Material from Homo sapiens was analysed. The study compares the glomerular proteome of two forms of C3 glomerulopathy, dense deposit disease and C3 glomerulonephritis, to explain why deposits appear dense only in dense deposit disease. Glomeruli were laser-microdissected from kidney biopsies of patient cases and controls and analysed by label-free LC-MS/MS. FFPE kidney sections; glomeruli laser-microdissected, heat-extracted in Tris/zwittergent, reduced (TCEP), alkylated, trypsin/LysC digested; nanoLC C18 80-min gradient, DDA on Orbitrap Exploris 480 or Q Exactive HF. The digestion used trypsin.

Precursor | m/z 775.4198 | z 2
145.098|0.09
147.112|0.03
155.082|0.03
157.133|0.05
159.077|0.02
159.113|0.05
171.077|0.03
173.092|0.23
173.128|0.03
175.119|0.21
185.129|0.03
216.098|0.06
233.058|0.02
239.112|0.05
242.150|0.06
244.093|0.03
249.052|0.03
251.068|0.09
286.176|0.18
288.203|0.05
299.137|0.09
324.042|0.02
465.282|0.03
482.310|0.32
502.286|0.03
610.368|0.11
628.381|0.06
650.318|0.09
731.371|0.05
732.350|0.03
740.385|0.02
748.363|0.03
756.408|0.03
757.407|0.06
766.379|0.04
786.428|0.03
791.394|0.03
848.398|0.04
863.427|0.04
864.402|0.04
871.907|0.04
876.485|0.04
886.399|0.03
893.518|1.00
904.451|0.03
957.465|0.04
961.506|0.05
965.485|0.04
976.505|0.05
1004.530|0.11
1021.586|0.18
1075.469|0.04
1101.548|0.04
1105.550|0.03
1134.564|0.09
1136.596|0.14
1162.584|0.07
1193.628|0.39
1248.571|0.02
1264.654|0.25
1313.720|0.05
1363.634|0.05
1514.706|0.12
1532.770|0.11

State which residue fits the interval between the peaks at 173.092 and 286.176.
The gap amounts to 113.084; the matching residue is leucine or isoleucine (L/I) at residue mass 113.084.

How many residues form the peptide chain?
Number of residues: 15.

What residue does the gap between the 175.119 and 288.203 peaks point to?
Subtraction gives 113.084, which matches the residue mass of leucine or isoleucine (L/I) (113.084).

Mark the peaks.
175.119 y1 +R; 288.203 y2 +L; 482.310 y4 +PP; 610.368 y5 +Q; 893.518 y8 +PSV; 1021.586 y9 +Q; 1193.628 y11 +GD; 1264.654 y12 +A; 173.092 b2 +TA; 286.176 b3 +L; 465.282 y4-NH3; 502.286 y9-H2O++; 155.082 b2-H2O; 145.098 a2; 157.133 int AL-CO; 185.129 int AL; 216.098 int DQ-CO; 242.150 int LAG; 244.093 int DQ

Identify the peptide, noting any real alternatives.
TALAGDQPSVQPPLR (confidence 0.99)

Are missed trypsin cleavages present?
Zero missed sites.

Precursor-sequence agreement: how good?
Error -0.6 ppm vs. calculated m/z 775.4203.

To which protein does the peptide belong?
Filamin-A (FLNA, P21333), residues 1739 to 1753.